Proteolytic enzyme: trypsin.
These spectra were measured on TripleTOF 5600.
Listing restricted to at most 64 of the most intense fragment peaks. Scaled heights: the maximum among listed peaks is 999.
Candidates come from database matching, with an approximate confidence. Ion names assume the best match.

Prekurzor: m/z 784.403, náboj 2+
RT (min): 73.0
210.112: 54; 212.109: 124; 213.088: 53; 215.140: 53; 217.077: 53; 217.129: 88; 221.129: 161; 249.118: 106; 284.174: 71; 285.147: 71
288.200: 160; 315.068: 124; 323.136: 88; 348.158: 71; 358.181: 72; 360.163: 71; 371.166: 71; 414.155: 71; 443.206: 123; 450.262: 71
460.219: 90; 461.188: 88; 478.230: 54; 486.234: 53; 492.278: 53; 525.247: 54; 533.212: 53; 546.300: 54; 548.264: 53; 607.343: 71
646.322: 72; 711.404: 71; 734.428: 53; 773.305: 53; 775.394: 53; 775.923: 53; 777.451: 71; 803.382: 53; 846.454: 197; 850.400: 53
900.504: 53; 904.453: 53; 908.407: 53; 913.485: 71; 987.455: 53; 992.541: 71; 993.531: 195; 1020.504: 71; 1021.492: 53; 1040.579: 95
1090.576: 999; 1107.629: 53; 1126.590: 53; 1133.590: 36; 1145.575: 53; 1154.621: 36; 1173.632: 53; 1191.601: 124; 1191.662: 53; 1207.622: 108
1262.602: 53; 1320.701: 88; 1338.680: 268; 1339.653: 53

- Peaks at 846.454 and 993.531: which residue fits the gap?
  A difference of 147.077 is observed; it matches phenylalanine (F), residue mass 147.068.

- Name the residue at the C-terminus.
  Arginine (R)

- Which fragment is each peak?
  213.088 is b2-NH3, 288.200 is y2, 460.219 is b4-H2O, 478.230 is b4, 775.394 is p-H2O 2+, 846.454 is y7, 993.531 is y8, 1020.504 is b9, 1090.576 is y9, 1173.632 is y10-H2O, 1191.601 is y10, 1262.602 is b11-H2O, 1320.701 is y11-H2O, 1338.680 is y11

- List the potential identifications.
  - QTFTPFGQIMEIR (very strong)

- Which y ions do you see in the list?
  y2, y7, y8, y9, y10 and y11.